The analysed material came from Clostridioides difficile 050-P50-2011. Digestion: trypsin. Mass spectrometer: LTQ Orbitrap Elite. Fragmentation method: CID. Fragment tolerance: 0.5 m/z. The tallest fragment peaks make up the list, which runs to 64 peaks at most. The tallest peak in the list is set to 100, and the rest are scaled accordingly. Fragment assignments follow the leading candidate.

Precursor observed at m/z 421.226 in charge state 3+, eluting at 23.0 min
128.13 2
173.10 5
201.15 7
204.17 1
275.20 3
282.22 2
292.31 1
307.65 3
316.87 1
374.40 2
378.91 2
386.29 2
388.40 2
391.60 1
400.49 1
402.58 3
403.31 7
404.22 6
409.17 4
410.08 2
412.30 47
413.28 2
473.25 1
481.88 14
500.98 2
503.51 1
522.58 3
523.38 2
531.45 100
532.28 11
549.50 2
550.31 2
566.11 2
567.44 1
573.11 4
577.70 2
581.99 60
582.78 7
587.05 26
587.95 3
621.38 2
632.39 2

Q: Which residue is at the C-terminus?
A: K, that is, lysine.

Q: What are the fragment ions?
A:
481.88: y8++
531.45: y9++
581.99: y10++
201.15: b2
282.22: b3-H2O
173.10: a2

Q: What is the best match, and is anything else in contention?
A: VTVNTDEEKVK
Probability correct: 99%